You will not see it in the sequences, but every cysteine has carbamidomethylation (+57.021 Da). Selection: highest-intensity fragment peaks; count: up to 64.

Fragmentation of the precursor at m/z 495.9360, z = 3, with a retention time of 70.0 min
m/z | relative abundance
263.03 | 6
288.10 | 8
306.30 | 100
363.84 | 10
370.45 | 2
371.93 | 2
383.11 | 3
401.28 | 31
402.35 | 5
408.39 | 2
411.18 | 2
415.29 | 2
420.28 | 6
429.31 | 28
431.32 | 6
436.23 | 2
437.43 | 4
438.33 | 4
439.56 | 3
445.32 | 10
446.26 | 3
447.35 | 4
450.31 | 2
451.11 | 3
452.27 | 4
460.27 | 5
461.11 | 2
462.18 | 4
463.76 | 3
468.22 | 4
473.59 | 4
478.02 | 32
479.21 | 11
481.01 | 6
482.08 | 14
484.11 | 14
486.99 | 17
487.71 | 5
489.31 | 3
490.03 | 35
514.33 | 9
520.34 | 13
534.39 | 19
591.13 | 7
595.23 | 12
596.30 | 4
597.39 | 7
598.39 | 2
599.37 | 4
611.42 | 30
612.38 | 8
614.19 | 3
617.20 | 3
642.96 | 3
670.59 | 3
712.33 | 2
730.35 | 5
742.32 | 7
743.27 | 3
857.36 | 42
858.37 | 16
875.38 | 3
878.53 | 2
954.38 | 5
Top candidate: EEKPEFDPILLR 0.99
Molecular formula: C68H108N16O21 | Calculated mass: 1484.7875 Da | Backbone bonds with an ion: 7 of 11 | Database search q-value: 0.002 | Source protein: DNA-directed RNA polymerase subunit alpha (rpoA, P0A7Z6) | Organism: Escherichia coli
Fragment assignments: 306.30 (y5++), 857.36 (b7-H2O), 490.03 (parent-H2O+++), 478.02 (b8-H2O++ or b8-NH3++), 401.28 (y3), 611.42 (y5), 429.31 (b7-H2O++), 534.39 (b9-H2O++), 486.99 (b8++), 858.37 (b7-H2O isotope), 484.11 (b4), 595.23 (b5-H2O), 363.84 (y6++), 514.33 (y4), 612.38 (y5 isotope), 288.10 (y2), 742.32 (b6-H2O), 402.35 (y3 isotope), 954.38 (b8-H2O), 437.43 (y7++), 875.38 (b7)

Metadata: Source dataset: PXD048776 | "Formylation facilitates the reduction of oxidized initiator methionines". Sample from Escherichia coli. Conditions of this sample: method: C18 nanoLC, Orbitrap Fusion Lumos, positive mode, DDA CID. The sample was digested using trypsin. Precursors were fragmented using CID. Fragment masses are of low resolution, good to about 0.5 m/z.